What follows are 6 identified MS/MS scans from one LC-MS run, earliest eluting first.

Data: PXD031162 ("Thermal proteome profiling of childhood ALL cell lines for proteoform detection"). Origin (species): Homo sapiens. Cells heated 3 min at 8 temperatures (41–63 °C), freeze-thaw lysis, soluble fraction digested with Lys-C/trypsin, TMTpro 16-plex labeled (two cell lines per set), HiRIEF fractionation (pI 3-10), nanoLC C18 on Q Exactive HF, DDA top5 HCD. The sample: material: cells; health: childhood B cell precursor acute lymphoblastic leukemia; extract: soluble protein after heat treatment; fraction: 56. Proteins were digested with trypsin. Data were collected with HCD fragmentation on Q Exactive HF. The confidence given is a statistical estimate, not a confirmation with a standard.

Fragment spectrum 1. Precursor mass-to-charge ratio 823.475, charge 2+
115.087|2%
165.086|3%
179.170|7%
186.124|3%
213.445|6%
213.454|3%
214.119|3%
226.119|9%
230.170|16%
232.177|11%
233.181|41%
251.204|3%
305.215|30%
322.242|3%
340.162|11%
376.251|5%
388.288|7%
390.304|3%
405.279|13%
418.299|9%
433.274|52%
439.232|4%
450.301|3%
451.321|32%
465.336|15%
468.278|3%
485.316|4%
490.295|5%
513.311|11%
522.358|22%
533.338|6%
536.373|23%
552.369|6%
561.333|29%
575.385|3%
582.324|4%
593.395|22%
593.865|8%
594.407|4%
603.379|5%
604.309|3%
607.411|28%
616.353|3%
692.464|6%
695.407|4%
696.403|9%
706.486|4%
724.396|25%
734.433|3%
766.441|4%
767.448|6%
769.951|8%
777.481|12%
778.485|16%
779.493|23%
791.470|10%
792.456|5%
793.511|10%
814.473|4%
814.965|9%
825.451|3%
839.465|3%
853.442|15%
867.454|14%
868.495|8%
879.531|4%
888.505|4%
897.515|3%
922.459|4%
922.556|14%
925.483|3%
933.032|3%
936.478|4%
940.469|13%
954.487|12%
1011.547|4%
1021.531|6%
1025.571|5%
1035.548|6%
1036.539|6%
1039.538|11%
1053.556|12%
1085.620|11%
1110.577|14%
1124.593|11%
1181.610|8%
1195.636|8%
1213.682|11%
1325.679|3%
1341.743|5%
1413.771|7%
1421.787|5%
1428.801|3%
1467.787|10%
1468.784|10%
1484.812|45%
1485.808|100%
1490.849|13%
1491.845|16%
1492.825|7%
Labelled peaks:
y1: 451.321
y2: 522.358
y3: 593.395
y4: 692.464
y5: 779.493
y6: 922.556
y7: 1085.620
y8: 1213.682
b1: 433.274
b2: 561.333
b3: 724.396
b4: 867.454
b5: 954.487
b6: 1053.556
b7: 1124.593
b8: 1195.636
y3-H2O: 575.385
b5-H2O: 936.478
b6-H2O: 1035.548
a1: 405.279
a2: 533.338
a3: 696.403
a4: 839.465
parent-H2O^2: 814.473
parent-NH3^2: 814.965
whole tag: 305.215
Peptide candidates:
1) (tmtpro)-QQYE(me)SVAAK(tmtpro), probability 0.90
Modified residues: a TMTpro tag on the N-terminus, methylation on E4 and a TMTpro tag on K9 | Monoisotopic mass: 1644.9332 Da | Precursor neutral mass: 1644.935 Da

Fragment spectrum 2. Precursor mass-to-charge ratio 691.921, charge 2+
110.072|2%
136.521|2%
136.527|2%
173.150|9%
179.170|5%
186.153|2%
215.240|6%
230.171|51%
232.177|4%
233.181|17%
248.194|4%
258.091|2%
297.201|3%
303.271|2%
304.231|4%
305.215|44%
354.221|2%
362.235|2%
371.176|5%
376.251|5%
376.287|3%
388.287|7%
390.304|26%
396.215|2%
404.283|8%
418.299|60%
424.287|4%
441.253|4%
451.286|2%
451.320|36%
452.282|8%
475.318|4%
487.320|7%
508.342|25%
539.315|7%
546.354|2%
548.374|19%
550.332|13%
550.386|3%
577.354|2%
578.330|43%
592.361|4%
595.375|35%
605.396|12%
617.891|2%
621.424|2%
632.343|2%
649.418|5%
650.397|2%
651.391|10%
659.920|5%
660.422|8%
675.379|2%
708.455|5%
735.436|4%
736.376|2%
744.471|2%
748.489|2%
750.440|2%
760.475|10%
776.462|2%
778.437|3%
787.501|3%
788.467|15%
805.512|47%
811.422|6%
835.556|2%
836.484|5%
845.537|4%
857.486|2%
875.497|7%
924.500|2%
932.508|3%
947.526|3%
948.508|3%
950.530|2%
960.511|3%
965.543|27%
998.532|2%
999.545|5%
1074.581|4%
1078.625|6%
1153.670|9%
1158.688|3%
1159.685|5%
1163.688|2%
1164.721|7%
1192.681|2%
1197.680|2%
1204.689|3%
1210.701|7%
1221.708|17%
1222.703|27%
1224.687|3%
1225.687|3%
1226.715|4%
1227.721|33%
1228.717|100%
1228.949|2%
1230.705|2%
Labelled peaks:
y1: 451.320
y2: 508.342
y3: 595.375
y4: 708.455
y5: 805.512
y6: 965.543
b1: 418.299
b2: 578.330
b3: 675.379
b4: 788.467
b5: 875.497
y5-H2O: 787.501
y6-H2O: 947.526
y6-NH3: 948.508
b5-H2O: 857.486
a1: 390.304
a2: 550.332
a4: 760.475
internal C(cam)PL: 371.176
whole tag: 305.215
Peptide candidates:
1) (tmtpro)-LC(cam)PLSGK(tmtpro), probability 0.99
Modified residues: a TMTpro tag on the N-terminus, carbamidomethylation on C2 and a TMTpro tag on K7 | Monoisotopic mass: 1381.8249 Da | Precursor neutral mass: 1381.827 Da | Specificity: one end was not made by the enzyme

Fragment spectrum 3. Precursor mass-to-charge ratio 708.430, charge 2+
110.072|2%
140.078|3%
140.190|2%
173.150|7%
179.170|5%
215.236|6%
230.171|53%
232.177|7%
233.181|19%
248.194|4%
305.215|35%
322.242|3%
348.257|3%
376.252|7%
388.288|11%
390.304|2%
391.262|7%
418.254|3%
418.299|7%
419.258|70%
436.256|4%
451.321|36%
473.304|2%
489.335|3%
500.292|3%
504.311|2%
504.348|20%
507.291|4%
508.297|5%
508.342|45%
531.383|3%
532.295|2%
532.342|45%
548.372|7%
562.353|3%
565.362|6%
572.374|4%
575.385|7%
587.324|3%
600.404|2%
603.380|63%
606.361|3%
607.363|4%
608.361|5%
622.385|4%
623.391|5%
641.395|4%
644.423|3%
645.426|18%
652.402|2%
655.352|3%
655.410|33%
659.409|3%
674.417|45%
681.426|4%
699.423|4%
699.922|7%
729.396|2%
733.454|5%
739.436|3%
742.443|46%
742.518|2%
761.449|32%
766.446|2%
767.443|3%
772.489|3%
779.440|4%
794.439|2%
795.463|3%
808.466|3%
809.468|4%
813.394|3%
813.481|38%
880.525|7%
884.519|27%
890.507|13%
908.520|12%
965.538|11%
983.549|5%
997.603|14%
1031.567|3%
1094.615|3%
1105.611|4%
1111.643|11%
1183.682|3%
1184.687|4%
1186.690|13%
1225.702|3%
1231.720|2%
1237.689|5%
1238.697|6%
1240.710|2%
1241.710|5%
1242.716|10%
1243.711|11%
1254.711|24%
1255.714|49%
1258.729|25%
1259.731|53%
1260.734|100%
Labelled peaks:
y1: 451.321
y2: 508.342
y3: 655.410
y4: 742.443
y5: 813.481
y6: 884.519
y7: 997.603
b1: 419.258
b2: 532.342
b3: 603.380
b4: 674.417
b5: 761.449
b6: 908.520
b7: 965.538
y5-H2O: 795.463
b6-H2O: 890.507
a1: 391.262
a2: 504.348
a3: 575.385
a5: 733.454
a6: 880.525
parent-H2O^2: 699.423
parent-NH3^2: 699.922
whole tag: 305.215
Peptide candidates:
1) (tmtpro)-NLAASFGK(tmtpro), probability 0.99
Modified residues: a TMTpro tag on the N-terminus and a TMTpro tag on K8 | Monoisotopic mass: 1414.8429 Da | Precursor neutral mass: 1414.845 Da | Specificity: one end was not made by the enzyme

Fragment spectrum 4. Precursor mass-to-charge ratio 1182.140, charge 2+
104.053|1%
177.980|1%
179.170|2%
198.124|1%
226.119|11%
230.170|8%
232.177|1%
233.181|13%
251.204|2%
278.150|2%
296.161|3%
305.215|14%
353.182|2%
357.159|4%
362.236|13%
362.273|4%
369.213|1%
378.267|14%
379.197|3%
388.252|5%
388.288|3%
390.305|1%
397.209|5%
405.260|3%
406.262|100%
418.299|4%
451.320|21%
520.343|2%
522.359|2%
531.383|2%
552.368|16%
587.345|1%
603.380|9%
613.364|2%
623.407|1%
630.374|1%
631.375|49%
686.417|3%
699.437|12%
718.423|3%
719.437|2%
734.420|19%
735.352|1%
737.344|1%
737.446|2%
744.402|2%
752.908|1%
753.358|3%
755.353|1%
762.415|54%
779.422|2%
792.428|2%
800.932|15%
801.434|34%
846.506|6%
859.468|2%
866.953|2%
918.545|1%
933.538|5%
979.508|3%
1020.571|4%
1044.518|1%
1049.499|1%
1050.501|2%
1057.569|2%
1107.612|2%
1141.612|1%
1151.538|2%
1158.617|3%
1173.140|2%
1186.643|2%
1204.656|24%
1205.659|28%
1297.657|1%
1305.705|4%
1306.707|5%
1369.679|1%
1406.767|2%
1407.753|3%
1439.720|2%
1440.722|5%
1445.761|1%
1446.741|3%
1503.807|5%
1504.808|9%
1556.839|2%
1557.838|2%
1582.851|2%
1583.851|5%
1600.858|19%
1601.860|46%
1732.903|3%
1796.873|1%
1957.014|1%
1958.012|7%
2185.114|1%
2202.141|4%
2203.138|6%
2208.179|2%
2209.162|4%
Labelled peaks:
y1: 451.320
y2: 552.368
y3: 699.437
y4: 846.506
y5: 933.538
y6: 1020.571
y7: 1107.612
y8: 1204.656
y9: 1305.705
y11: 1503.807
y12: 1600.858
y12^2: 800.932
y15: 1957.014
b1: 406.262
b3: 631.375
b4: 762.415
b5: 859.468
b7: 1057.569
b8: 1158.617
y8-H2O: 1186.643
y12-H2O: 1582.851
b3-H2O: 613.364
b4-H2O: 744.402
a1: 378.267
a3: 603.380
a4: 734.420
internal PQ-CO: 198.124
internal PQ: 226.119
internal PPT-H2O: 278.150
internal PPT: 296.161
internal PQM: 357.159
internal PPTT: 397.209
Imm-M: 104.053
whole tag: 305.215
y12^2 iso1: 801.434
y8 iso1: 1205.659
y9 iso1: 1306.707
y11 iso1: 1504.808
y12-H2O iso1: 1583.851
y12 iso1: 1601.860
y15 iso1: 1958.012
Peptide candidates:
1) (tmtpro)-TPQMPPTTPSSSFFTK(tmtpro) picked at isotope +1, probability 0.99
Modified residues: a TMTpro tag on the N-terminus and a TMTpro tag on K16 | Monoisotopic mass: 2361.2536 Da | Precursor neutral mass: 2362.265 Da (M+1 peak)

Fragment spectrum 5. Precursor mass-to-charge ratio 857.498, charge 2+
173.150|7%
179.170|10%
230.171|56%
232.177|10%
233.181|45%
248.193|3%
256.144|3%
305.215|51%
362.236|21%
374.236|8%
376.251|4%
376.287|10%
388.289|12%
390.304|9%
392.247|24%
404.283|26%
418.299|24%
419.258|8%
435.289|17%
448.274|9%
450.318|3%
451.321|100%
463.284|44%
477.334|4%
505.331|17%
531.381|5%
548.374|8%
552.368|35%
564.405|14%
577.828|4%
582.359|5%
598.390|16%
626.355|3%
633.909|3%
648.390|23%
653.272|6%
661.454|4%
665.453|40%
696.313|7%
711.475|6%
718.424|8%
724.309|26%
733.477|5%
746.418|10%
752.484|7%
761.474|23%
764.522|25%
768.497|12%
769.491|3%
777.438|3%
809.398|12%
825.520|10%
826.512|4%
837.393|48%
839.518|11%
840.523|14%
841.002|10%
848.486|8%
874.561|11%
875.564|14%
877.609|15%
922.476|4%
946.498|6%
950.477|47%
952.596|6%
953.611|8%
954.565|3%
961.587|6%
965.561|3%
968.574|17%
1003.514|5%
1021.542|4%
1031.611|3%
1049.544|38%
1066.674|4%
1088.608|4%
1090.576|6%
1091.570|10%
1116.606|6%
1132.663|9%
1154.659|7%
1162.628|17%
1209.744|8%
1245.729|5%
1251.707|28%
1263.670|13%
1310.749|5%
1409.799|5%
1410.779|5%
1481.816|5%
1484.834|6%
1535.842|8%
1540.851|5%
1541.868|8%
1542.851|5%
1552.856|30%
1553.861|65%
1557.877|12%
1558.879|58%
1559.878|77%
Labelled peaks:
y1: 451.321
y2: 598.390
y3: 711.475
y4: 768.497
y5: 825.520
y6: 968.574
y7: 1154.659
y7^2: 577.828
y8: 1251.707
y8^2: 626.355
b1: 362.236
b2: 463.284
b4: 746.418
b6: 946.498
b7: 1003.514
b8: 1116.606
b9: 1263.670
a2: 435.289
a4: 718.424
a8: 1088.608
parent-H2O^2: 848.486
whole tag: 305.215
Peptide candidates:
1) (tmtpro)-GTPWE(me)GGLFK(tmtpro), probability 0.90
Modified residues: a TMTpro tag on the N-terminus, methylation on E5 and a TMTpro tag on K10 | Monoisotopic mass: 1712.9747 Da | Precursor neutral mass: 1712.981 Da

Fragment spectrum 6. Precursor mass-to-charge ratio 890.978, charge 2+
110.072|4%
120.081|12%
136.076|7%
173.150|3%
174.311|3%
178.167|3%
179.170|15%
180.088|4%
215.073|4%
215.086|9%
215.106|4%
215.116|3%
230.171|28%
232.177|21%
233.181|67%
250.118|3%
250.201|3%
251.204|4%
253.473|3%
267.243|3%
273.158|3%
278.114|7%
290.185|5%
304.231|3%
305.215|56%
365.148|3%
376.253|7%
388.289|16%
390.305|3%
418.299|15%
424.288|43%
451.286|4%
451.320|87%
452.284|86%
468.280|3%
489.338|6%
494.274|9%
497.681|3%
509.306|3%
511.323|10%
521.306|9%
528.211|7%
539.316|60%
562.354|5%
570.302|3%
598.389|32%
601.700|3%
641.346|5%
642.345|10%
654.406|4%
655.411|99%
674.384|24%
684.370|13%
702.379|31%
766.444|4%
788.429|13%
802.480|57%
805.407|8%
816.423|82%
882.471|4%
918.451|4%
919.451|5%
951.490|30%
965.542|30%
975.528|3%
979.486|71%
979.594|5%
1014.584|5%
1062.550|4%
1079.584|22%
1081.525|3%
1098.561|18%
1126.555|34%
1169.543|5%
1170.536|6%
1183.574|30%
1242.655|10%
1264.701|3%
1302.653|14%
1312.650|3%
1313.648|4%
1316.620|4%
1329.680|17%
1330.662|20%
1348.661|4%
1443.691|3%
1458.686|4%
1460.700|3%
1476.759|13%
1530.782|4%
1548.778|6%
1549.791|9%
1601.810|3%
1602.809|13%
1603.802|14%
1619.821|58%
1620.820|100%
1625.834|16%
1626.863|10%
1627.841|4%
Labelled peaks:
y1: 451.320
y2: 598.389
y3: 655.411
y4: 802.480
y5: 965.542
y6: 1079.584
y7: 1242.655
y8: 1329.680
b1: 452.284
b2: 539.316
b3: 702.379
b4: 816.423
b5: 979.486
b6: 1126.555
b7: 1183.574
y6-NH3: 1062.550
b2-H2O: 521.306
b3-H2O: 684.370
a1: 424.288
a2: 511.323
a3: 674.384
a4: 788.429
a5: 951.490
a6: 1098.561
parent-NH3^2: 882.471
internal YN-CO: 250.118
internal YN: 278.114
internal SYN: 365.148
internal SYNY: 528.211
Imm-F: 120.081
Imm-Y: 136.076
whole tag: 305.215
Peptide candidates:
1) (tmtpro)-FSYNYFGFK(tmtpro), probability 0.90
Modified residues: a TMTpro tag on the N-terminus and a TMTpro tag on K9 | Monoisotopic mass: 1779.9481 Da | Precursor neutral mass: 1779.941 Da | Specificity: one end was not made by the enzyme